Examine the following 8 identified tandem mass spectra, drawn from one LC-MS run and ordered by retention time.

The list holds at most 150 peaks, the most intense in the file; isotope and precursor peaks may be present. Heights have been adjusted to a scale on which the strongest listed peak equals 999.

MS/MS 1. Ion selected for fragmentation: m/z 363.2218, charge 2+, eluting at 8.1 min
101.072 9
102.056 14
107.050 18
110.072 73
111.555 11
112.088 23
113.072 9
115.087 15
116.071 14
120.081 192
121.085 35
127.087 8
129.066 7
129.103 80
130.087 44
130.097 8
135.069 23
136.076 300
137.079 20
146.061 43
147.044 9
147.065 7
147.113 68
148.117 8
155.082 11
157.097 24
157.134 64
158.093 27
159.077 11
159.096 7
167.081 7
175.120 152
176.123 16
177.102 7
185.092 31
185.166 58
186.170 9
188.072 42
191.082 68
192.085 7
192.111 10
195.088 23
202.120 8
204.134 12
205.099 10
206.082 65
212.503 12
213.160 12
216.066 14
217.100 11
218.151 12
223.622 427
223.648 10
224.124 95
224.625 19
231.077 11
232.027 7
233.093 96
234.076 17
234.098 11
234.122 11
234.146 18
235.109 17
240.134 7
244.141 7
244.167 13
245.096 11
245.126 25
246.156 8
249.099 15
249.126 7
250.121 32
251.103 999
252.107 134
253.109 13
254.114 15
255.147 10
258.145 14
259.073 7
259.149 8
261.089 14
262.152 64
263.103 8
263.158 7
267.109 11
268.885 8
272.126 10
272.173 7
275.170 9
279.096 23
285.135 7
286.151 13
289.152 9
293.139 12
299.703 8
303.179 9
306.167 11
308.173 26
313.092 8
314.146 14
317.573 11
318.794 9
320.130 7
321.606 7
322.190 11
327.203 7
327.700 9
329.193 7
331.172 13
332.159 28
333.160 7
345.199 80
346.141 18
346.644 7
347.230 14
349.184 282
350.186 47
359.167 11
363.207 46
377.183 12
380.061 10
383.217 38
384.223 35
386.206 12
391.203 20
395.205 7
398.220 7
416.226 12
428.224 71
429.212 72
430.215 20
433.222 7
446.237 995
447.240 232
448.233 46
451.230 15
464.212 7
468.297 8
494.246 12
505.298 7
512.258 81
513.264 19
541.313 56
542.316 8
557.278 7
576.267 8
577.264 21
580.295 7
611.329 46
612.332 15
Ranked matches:
  AIGHLSK: strong
Share of listed intensity explained: 8%
Protein: Elongator complex protein 1 (ELP1, O95163)
Protein's organism: Homo sapiens
Order not fixed by the main ion series: G3-H4
Explained peaks:
| m/z | ion |
|---|---|
| 147.113 | y1 |
| 234.146 | y2 |
| 347.230 | y3 |
| 541.313 | y5 |
| 327.700 | y6²⁺ |
| 129.103 | y1-H2O |
| 130.087 | y1-NH3 |
| 262.152 | y5-H2O²⁺ |
| 157.134 | a2 |
| 110.072 | immonium H |
| 148.117 | y1 13C |
| 542.316 | y5 13C |

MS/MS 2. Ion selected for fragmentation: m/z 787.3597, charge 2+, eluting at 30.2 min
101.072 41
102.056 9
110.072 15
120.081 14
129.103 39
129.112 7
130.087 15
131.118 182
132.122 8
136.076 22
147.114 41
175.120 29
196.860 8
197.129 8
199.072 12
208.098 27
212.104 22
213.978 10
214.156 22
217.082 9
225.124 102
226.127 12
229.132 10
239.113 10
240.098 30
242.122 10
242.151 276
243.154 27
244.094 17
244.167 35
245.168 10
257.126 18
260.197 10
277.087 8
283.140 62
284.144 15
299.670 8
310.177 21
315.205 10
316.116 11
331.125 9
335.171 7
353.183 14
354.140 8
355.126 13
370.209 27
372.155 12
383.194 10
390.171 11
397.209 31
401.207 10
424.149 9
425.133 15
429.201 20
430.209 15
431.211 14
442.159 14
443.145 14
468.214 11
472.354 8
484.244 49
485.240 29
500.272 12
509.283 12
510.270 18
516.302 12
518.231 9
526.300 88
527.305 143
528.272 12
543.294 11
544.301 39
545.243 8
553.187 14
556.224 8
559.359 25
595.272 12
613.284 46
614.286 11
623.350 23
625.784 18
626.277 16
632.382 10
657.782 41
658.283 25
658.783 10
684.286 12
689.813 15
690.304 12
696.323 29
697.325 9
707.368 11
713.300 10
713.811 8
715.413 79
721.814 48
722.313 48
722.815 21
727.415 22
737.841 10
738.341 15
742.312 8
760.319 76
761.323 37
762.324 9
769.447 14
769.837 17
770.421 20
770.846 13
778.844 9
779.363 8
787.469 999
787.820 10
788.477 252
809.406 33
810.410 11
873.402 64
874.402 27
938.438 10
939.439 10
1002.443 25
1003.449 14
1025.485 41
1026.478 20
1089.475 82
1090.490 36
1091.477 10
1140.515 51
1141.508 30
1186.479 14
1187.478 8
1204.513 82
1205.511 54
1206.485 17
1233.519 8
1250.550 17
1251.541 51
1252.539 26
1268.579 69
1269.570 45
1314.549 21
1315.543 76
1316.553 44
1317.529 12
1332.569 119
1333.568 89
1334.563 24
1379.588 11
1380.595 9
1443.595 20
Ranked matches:
  LQQDSEIM(+15.99)ESSYK: very strong
Share of listed intensity explained: 43%
Protein: GPI-anchor transamidase (PIGK, Q92643)
Protein's organism: Homo sapiens
Order not fixed by the main ion series: L1-Q2
Explained peaks:
| m/z | ion |
|---|---|
| 147.114 | y1 |
| 310.177 | y2 |
| 397.209 | y3 |
| 484.244 | y4 |
| 613.284 | y5 |
| 760.319 | y6 |
| 873.402 | y7 |
| 1002.443 | y8 |
| 1089.475 | y9 |
| 545.243 | y9²⁺ |
| 1204.513 | y10 |
| 1332.569 | y11 |
| 242.151 | b2 |
| 370.209 | b3 |
| 485.240 | b4 |
| 129.103 | y1-H2O |
| 130.087 | y1-NH3 |
| 595.272 | y5-H2O |
| 696.323 | y6-CH4SO |
| 742.312 | y6-H2O |
| 372.155 | y6-NH3²⁺ |
| 809.406 | y7-CH4SO |
| 1025.485 | y9-CH4SO |
| 1140.515 | y10-CH4SO |
| 1186.479 | y10-H2O |
| 1314.549 | y11-H2O |
| 1315.543 | y11-NH3 |
| 657.782 | y11-H2O²⁺ |
| 1443.595 | y12-NH3 |
| 721.814 | y12-H2O²⁺ |
| 225.124 | b2-NH3 |
| 353.183 | b3-NH3 |
| 468.214 | b4-NH3 |
| 684.286 | b6-NH3 |
| 1026.478 | b9-CH4SO |
| 214.156 | a2 |
| 778.844 | precursor-NH3²⁺ |
| 199.072 | internal-SE-H2O |
| 217.082 | internal-SE |
| 229.132 | internal-QQ-CO |
| 244.094 | internal-QD |
| 257.126 | internal-QQ |
| 277.087 | internal-M(+15.99)E |
| 331.125 | internal-QDS |
| 390.171 | internal-EIM(+15.99) |
| 101.072 | immonium Q |
| 102.056 | immonium E |
| 136.076 | immonium Y |
| 226.127 | b2-NH3 13C |
| 243.154 | b2 13C |
| 614.286 | y5 13C |
| 658.283 | y11-H2O²⁺ 13C |
| 658.783 | y11-H2O²⁺ 13C2 |
| 697.325 | y6-CH4SO 13C |
| 722.313 | y12-H2O²⁺ 13C |
| 722.815 | y12-H2O²⁺ 13C2 |
| 761.323 | y6 13C |
| 762.324 | y6 13C2 |
| 810.410 | y7-CH4SO 13C |
| 874.402 | y7 13C |
| 1003.449 | y8 13C |
| 1187.478 | y10-H2O 13C |
| 1205.511 | y10 13C |
| 1316.553 | y11-NH3 13C |
| 1333.568 | y11 13C |
| 1334.563 | y11 13C2 |

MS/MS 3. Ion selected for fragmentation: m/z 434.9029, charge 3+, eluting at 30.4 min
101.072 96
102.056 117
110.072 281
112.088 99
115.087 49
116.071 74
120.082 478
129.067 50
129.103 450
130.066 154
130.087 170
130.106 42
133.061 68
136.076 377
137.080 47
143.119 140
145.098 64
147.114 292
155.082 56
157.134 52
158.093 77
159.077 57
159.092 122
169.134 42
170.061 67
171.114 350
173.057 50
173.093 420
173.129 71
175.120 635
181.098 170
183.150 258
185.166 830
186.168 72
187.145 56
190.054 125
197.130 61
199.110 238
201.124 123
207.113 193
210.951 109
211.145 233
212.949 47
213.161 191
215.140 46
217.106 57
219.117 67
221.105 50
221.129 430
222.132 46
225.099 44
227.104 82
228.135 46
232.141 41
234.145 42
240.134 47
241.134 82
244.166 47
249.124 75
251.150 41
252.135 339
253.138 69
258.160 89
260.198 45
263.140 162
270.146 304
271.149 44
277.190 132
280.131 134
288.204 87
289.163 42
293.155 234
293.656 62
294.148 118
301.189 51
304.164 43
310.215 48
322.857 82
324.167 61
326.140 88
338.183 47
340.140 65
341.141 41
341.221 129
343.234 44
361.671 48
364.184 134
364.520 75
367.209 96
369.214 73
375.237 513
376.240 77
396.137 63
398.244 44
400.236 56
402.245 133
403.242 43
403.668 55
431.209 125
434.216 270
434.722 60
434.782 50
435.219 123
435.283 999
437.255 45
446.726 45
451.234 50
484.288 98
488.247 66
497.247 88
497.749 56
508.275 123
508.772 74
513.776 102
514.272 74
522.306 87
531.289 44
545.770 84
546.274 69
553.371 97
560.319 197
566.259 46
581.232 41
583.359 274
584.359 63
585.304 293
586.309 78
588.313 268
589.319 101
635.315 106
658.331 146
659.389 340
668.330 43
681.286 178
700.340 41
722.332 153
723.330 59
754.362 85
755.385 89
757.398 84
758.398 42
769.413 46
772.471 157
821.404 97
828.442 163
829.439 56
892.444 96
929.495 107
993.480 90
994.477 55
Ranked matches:
  LVPTAVYQHM(+15.99)K: very strong
Share of listed intensity explained: 31%
Protein: PH-interacting protein (PHIP, Q8WWQ0)
Protein's organism: Homo sapiens
Order not fixed by the main ion series: L1-V2, Y7-Q8
Explained peaks:
| m/z | ion |
|---|---|
| 147.114 | y1 |
| 294.148 | y2 |
| 431.209 | y3 |
| 722.332 | y5 |
| 361.671 | y5²⁺ |
| 821.404 | y6 |
| 892.444 | y7 |
| 446.726 | y7²⁺ |
| 993.480 | y8 |
| 497.247 | y8²⁺ |
| 545.770 | y9²⁺ |
| 364.184 | y9³⁺ |
| 213.161 | b2 |
| 310.215 | b3 |
| 129.103 | y1-H2O |
| 130.087 | y1-NH3 |
| 367.209 | y3-CH4SO |
| 658.331 | y5-CH4SO |
| 757.398 | y6-CH4SO |
| 828.442 | y7-CH4SO |
| 488.247 | y8-H2O²⁺ |
| 513.776 | y9-CH4SO²⁺ |
| 185.166 | a2 |
| 252.135 | internal-PTA-H2O |
| 270.146 | internal-PTA |
| 369.214 | internal-VPTA |
| 101.072 | immonium Q |
| 110.072 | immonium H |
| 136.076 | immonium Y |
| 130.106 | y1-H2O 13C |
| 137.080 | immonium Y 13C |
| 186.168 | a2 13C |
| 253.138 | internal-PTA-H2O 13C |
| 271.149 | internal-PTA 13C |
| 364.520 | y9³⁺ 13C |
| 497.749 | y8²⁺ 13C |
| 514.272 | y9-CH4SO²⁺ 13C |
| 546.274 | y9²⁺ 13C |
| 723.330 | y5 13C |
| 758.398 | y6-CH4SO 13C |
| 829.439 | y7-CH4SO 13C |
| 994.477 | y8 13C |

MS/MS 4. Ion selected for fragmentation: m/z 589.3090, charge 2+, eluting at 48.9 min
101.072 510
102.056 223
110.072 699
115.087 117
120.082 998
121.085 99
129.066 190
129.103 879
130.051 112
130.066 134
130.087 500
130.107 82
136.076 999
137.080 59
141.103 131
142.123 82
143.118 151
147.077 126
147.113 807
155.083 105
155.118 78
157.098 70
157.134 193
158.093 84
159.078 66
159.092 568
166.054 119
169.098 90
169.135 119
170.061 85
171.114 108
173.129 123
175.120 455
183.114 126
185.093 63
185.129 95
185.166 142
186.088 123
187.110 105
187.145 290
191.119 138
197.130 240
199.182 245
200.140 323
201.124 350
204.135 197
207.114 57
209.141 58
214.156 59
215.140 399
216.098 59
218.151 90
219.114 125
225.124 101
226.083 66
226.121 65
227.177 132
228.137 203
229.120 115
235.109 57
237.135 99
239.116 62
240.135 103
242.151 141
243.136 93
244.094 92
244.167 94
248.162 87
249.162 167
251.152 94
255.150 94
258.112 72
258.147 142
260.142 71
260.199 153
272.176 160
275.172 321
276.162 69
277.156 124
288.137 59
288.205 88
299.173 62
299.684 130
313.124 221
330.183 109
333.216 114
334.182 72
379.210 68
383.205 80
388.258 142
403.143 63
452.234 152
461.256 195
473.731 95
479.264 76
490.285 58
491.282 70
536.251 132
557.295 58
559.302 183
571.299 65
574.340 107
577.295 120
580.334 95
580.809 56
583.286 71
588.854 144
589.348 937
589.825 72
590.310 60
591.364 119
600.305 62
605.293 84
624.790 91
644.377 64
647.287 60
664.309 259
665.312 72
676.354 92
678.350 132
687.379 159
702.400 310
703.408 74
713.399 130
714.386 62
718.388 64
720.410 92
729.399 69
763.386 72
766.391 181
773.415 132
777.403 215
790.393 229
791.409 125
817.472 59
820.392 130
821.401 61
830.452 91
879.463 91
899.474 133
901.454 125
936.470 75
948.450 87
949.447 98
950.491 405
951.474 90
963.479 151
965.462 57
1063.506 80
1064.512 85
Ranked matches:
  LTWLQNM(+15.99)AGK: very strong
Share of listed intensity explained: 26%
Order not fixed by the main ion series: N6-M7
Explained peaks:
| m/z | ion |
|---|---|
| 147.113 | y1 |
| 204.135 | y2 |
| 275.172 | y3 |
| 536.251 | y5 |
| 664.309 | y6 |
| 777.403 | y7 |
| 963.479 | y8 |
| 1064.512 | y9 |
| 215.140 | b2 |
| 129.103 | y1-H2O |
| 130.087 | y1-NH3 |
| 187.110 | y2-NH3 |
| 258.147 | y3-NH3 |
| 647.287 | y6-NH3 |
| 713.399 | y7-CH4SO |
| 899.474 | y8-CH4SO |
| 473.731 | y8-NH3²⁺ |
| 197.130 | b2-H2O |
| 383.205 | b3-H2O |
| 187.145 | a2 |
| 101.072 | immonium Q |
| 159.092 | immonium W |
| 665.312 | y6 13C |

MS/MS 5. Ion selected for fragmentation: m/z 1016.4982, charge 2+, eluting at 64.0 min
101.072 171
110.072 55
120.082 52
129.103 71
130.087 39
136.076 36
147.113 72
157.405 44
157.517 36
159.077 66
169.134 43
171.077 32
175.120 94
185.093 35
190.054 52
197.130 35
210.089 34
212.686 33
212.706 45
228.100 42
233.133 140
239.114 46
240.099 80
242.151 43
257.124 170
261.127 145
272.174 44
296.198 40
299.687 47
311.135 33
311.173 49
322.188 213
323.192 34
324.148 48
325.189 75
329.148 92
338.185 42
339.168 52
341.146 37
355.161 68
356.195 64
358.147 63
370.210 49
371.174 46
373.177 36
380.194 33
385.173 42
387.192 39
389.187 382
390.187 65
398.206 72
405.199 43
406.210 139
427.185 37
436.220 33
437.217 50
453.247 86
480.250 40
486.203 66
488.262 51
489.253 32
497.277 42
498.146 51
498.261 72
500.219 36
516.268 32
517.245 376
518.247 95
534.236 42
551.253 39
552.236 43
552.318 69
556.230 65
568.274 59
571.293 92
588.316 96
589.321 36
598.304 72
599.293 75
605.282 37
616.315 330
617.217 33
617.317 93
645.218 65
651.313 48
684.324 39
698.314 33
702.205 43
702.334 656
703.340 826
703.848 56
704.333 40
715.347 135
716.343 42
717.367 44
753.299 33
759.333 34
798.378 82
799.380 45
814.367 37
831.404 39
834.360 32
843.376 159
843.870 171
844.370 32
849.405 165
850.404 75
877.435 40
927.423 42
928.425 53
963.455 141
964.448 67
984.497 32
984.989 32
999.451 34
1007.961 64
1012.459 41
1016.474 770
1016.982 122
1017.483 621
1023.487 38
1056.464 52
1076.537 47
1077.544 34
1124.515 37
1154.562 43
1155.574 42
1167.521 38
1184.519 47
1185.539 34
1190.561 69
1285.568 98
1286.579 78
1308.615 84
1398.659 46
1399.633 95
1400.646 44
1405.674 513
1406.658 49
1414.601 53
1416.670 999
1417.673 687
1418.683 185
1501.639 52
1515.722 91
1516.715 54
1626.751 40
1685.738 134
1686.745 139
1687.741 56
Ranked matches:
  M(+15.99)LQQVPENINFPAEEEK: very strong
Share of listed intensity explained: 47%
Protein: Isoleucine--tRNA ligase, cytoplasmic (IARS1, P41252)
Protein's organism: Homo sapiens
Order not fixed by the main ion series: M1-L2, P6-E7
Explained peaks:
| m/z | ion |
|---|---|
| 147.113 | y1 |
| 405.199 | y3 |
| 534.236 | y4 |
| 605.282 | y5 |
| 702.334 | y6 |
| 849.405 | y7 |
| 963.455 | y8 |
| 1076.537 | y9 |
| 1190.561 | y10 |
| 1416.670 | y12 |
| 1515.722 | y13 |
| 261.127 | b2 |
| 389.187 | b3 |
| 517.245 | b4 |
| 616.315 | b5 |
| 129.103 | y1-H2O |
| 130.087 | y1-NH3 |
| 387.192 | y3-H2O |
| 684.324 | y6-H2O |
| 651.313 | y11-H2O²⁺ |
| 1398.659 | y12-H2O |
| 1399.633 | y12-NH3 |
| 877.435 | y15-H2O²⁺ |
| 197.130 | b2-CH4SO |
| 325.189 | b3-CH4SO |
| 371.174 | b3-H2O |
| 453.247 | b4-CH4SO |
| 500.219 | b4-NH3 |
| 552.318 | b5-CH4SO |
| 598.304 | b5-H2O |
| 599.293 | b5-NH3 |
| 233.133 | a2 |
| 489.253 | a4 |
| 588.316 | a5 |
| 984.497 | precursor-CH4SO²⁺ |
| 242.151 | internal-LQ |
| 257.124 | internal-QQ |
| 341.146 | internal-PEN |
| 356.195 | internal-QQV |
| 370.210 | internal-LQQ |
| 427.185 | internal-PAEE |
| 556.230 | internal-PAEEE |
| 568.274 | internal-PENIN |
| 715.347 | internal-PENINF |
| 101.072 | immonium Q |
| 120.082 | immonium F |
| 390.187 | b3 13C |
| 518.247 | b4 13C |
| 589.321 | a5 13C |
| 617.317 | b5 13C |
| 850.404 | y7 13C |
| 1077.544 | y9 13C |
| 1400.646 | y12-NH3 13C |
| 1417.673 | y12 13C |
| 1418.683 | y12 13C2 |
| 1516.715 | y13 13C |

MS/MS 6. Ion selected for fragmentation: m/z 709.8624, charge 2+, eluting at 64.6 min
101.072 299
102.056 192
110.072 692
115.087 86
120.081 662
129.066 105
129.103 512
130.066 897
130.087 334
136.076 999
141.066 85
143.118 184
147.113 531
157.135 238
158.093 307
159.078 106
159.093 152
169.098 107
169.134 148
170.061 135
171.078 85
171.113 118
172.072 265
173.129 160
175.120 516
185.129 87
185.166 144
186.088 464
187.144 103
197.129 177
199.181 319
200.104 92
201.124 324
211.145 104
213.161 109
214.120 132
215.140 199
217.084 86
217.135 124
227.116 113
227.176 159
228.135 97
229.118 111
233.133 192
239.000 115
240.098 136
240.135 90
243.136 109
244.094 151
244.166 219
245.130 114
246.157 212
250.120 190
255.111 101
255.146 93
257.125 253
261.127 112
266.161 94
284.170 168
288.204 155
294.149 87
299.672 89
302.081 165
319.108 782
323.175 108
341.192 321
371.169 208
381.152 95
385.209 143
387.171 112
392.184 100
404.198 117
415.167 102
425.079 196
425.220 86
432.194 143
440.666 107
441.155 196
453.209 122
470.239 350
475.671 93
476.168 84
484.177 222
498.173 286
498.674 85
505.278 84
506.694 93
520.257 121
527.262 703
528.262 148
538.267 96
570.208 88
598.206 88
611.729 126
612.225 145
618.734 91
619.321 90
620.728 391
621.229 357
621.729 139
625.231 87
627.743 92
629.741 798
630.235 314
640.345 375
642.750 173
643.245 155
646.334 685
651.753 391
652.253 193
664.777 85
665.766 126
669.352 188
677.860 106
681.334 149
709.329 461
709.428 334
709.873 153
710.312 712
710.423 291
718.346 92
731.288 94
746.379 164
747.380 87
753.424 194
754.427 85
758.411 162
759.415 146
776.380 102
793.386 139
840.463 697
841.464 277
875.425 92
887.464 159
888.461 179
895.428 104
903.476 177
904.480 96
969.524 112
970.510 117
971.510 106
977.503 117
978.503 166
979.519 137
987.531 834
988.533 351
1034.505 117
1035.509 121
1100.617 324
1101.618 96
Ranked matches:
  GNM(+15.99)LFSLIGEGHK: very strong
Share of listed intensity explained: 33%
Protein: NHL repeat-containing protein 2 (NHLRC2, Q8NBF2)
Protein's organism: Homo sapiens
Order not fixed by the main ion series: G1-N2
Explained peaks:
| m/z | ion |
|---|---|
| 147.113 | y1 |
| 284.170 | y2 |
| 341.192 | y3 |
| 470.239 | y4 |
| 527.262 | y5 |
| 640.345 | y6 |
| 753.424 | y7 |
| 840.463 | y8 |
| 987.531 | y9 |
| 1100.617 | y10 |
| 172.072 | b2 |
| 319.108 | b3 |
| 432.194 | b4 |
| 129.103 | y1-H2O |
| 130.087 | y1-NH3 |
| 266.161 | y2-H2O |
| 453.209 | y4-NH3 |
| 969.524 | y9-H2O |
| 970.510 | y9-NH3 |
| 255.111 | b3-CH4SO |
| 302.081 | b3-NH3 |
| 415.167 | b4-NH3 |
| 875.425 | b8-NH3 |
| 404.198 | a4 |
| 677.860 | precursor-CH4SO²⁺ |
| 244.094 | internal-GEG |
| 381.152 | internal-GEGH |
| 102.056 | immonium E |
| 110.072 | immonium H |
| 120.081 | immonium F |
| 528.262 | y5 13C |
| 754.427 | y7 13C |
| 841.464 | y8 13C |
| 971.510 | y9-NH3 13C |
| 988.533 | y9 13C |
| 1101.618 | y10 13C |

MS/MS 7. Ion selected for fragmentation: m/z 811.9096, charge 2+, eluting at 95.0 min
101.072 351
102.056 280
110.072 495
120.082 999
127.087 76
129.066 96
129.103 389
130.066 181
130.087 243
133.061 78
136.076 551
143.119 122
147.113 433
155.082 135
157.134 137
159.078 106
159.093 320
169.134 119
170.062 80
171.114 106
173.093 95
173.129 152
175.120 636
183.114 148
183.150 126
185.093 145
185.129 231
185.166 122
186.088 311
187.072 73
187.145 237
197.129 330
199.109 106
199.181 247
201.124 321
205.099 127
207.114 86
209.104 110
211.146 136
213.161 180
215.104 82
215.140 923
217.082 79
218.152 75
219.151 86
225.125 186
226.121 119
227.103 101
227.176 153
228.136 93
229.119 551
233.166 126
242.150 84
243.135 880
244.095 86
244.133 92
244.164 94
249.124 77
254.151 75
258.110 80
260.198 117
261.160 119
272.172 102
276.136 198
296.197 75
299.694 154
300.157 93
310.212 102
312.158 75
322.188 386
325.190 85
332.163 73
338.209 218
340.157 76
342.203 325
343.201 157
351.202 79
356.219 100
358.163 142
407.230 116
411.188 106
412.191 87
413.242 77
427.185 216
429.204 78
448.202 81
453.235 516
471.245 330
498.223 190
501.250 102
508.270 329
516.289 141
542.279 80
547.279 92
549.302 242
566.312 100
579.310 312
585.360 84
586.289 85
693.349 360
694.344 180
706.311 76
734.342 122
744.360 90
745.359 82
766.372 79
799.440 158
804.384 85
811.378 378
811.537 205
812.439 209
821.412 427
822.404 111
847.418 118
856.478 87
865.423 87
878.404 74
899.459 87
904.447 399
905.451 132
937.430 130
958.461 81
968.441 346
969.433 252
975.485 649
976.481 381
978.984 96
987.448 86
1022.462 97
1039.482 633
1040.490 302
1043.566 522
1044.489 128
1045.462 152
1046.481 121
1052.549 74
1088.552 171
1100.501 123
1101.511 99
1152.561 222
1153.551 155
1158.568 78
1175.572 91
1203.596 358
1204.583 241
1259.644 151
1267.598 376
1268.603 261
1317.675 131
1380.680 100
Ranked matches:
  ELLDLAM(+15.99)QNAWFR: very strong
Share of listed intensity explained: 43%
Protein: ATP-dependent RNA helicase DDX42 (DDX42, Q86XP3)
Protein's organism: Homo sapiens
Order not fixed by the main ion series: E1-L2
Explained peaks:
| m/z | ion |
|---|---|
| 175.120 | y1 |
| 322.188 | y2 |
| 508.270 | y3 |
| 579.310 | y4 |
| 693.349 | y5 |
| 821.412 | y6 |
| 968.441 | y7 |
| 1039.482 | y8 |
| 1152.561 | y9 |
| 1267.598 | y10 |
| 1380.680 | y11 |
| 243.135 | b2 |
| 356.219 | b3 |
| 471.245 | b4 |
| 1044.489 | b9 |
| 804.384 | y6-NH3 |
| 904.447 | y7-CH4SO |
| 975.485 | y8-CH4SO |
| 1022.462 | y8-NH3 |
| 1203.596 | y10-CH4SO |
| 225.125 | b2-H2O |
| 338.209 | b3-H2O |
| 453.235 | b4-H2O |
| 566.312 | b5-H2O |
| 102.056 | a1 |
| 215.140 | a2 |
| 300.157 | internal-DLA |
| 332.163 | internal-LAM(+15.99) |
| 342.203 | internal-LLD |
| 413.242 | internal-LDLA |
| 101.072 | immonium Q |
| 120.082 | immonium F |
| 159.093 | immonium W |
| 905.451 | y7-CH4SO 13C |
| 976.481 | y8-CH4SO 13C |
| 1040.490 | y8 13C |
| 1268.603 | y10 13C |

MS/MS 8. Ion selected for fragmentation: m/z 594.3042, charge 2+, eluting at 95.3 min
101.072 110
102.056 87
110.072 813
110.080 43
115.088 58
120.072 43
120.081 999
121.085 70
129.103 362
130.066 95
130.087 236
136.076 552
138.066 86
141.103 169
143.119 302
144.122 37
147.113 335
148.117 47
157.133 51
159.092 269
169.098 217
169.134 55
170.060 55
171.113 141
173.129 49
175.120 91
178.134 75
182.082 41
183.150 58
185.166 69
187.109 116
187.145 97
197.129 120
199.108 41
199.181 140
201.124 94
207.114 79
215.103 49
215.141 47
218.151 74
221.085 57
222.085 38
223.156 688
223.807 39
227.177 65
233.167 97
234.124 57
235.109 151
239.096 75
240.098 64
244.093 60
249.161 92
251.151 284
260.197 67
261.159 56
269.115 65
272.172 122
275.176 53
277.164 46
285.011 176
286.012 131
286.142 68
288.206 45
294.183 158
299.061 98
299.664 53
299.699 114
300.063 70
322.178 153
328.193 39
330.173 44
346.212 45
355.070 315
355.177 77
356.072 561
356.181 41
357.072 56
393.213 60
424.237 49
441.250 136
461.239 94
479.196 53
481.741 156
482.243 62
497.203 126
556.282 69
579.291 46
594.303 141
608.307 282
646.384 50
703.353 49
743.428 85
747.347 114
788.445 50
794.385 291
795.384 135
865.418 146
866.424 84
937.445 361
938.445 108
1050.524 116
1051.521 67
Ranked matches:
  HISFFDFFK: very strong
Share of listed intensity explained: 39%
Protein: Protein O-glucosyltransferase 2 (POGLUT2, Q6UW63)
Protein's organism: Homo sapiens
Order not fixed by the main ion series: S3-F4
Explained peaks:
| m/z | ion |
|---|---|
| 147.113 | y1 |
| 294.183 | y2 |
| 441.250 | y3 |
| 556.282 | y4 |
| 703.353 | y5 |
| 937.445 | y7 |
| 1050.524 | y8 |
| 251.151 | b2 |
| 747.347 | b6 |
| 129.103 | y1-H2O |
| 130.087 | y1-NH3 |
| 234.124 | b4-H2O²⁺ |
| 223.156 | a2 |
| 594.303 | precursor²⁺ |
| 497.203 | internal-SFFD |
| 110.072 | immonium H |
| 120.081 | immonium F |
| 121.085 | immonium F 13C |
| 148.117 | y1 13C |
| 938.445 | y7 13C |
| 1051.521 | y8 13C |

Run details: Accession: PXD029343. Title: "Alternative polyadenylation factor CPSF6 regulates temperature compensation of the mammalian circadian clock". The sample was sourced from Homo sapiens. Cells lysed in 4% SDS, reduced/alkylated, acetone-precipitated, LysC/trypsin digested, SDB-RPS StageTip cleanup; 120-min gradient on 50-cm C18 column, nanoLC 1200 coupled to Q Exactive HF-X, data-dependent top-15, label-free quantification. The sample: strain: U-2 OS; material: cells. The digest was prepared with trypsin. These are HCD spectra.